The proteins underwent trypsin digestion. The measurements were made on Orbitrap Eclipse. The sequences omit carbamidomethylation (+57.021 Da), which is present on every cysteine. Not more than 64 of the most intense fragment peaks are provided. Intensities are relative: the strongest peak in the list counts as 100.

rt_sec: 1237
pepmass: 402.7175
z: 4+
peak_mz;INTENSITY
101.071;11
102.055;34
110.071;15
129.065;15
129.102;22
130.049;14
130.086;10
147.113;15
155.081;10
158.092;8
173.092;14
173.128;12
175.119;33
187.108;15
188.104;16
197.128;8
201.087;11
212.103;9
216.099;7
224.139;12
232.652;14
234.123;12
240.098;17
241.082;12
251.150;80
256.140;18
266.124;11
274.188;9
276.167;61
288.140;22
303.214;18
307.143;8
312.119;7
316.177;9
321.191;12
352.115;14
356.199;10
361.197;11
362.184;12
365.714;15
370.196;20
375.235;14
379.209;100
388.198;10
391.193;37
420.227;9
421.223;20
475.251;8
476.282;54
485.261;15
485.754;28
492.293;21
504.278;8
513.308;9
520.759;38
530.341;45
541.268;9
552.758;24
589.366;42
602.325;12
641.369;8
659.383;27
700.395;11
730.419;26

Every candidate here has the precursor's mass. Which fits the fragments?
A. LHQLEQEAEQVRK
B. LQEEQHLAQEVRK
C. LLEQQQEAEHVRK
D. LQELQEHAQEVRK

Selected: A, LHQLEQEAEQVRK.

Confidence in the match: 99%
Explained peaks: 101.071 -> Q immonium | 102.055 -> E immonium | 110.071 -> H immonium | 129.102 -> y(1)-18 | 130.086 -> y(1)-17 | 147.113 -> y(1) | 251.150 -> b(2) | 303.214 -> y(2) | 321.191 -> y(5)-18^2 | 361.197 -> b(3)-18 | 362.184 -> b(3)-17 | 365.714 -> y(6)^2 | 379.209 -> b(3) | 485.261 -> y(8)-18^2 | 485.754 -> y(8)-17^2 | 492.293 -> b(4) | 513.308 -> y(4)-17 | 530.341 -> y(4) | 641.369 -> y(5)-18 | 659.383 -> y(5) | 730.419 -> y(6)